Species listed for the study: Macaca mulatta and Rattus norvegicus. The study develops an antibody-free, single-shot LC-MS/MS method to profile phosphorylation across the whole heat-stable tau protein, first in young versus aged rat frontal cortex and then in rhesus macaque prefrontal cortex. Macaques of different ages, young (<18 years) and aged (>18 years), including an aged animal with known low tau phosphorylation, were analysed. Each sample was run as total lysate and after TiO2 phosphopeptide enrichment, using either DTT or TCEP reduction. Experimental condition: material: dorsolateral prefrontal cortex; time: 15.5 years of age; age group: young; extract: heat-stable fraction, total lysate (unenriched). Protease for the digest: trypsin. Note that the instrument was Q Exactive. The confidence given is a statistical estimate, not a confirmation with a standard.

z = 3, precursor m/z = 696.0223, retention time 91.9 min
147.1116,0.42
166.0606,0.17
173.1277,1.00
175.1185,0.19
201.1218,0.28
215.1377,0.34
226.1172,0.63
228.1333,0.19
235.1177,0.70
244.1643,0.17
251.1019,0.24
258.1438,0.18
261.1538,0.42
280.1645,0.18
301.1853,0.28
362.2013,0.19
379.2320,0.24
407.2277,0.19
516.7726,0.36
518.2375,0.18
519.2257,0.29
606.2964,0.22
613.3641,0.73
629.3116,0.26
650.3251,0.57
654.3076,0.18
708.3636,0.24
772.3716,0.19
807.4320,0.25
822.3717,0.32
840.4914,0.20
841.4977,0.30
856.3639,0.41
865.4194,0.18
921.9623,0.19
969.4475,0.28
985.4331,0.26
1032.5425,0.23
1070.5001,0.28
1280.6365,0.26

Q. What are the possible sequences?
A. SLPHENKPLTLSDYQ[Deamidated]TNK (95%)

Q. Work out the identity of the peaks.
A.
147.1116  y1
173.1277  a2
201.1218  b2
261.1538  y2
280.1645  b3-H2O
362.2013  y3
606.2964  internal PHENK
629.3116  y16(3+)
654.3076  y5
708.3636  b13-NH3(2+)
856.3639  y7
969.4475  y8
1070.5001  y9
1280.6365  y11